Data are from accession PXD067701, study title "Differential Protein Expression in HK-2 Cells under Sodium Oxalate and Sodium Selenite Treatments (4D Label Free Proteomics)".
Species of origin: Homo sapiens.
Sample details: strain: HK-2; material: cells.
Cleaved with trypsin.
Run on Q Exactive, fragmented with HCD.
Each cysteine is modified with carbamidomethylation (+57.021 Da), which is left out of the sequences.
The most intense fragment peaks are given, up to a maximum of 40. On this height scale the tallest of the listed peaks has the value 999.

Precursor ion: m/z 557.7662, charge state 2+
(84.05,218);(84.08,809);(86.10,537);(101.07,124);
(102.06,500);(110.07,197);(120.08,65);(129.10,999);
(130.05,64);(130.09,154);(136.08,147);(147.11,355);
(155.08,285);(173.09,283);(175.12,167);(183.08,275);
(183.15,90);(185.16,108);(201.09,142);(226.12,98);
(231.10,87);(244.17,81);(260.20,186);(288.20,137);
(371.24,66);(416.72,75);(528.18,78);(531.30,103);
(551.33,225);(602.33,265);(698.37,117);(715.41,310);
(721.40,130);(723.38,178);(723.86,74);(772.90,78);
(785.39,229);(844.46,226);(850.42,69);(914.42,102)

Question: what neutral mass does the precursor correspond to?
1113.518 Da, obtained as 2 × (m/z − 1.00728).

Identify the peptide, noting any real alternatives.
1. EAESM(ox)YQIK, probability 99%

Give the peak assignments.
* 147.11 = y1 +K
* 260.20 = y2 +I
* 551.33 = y4 +YQ
* 785.39 = y6 +SM(ox)
* 201.09 = b2 +EA
* 129.10 = y1-H2O
* 130.09 = y1-NH3
* 371.24 = y3-NH3
* 183.08 = b2-H2O
* 102.06 = a1
* 173.09 = a2
* 84.05 = imm E-H2O
* 84.08 = imm K-NH3
* 86.10 = imm L/I
* 101.07 = imm Q
* 136.08 = imm Y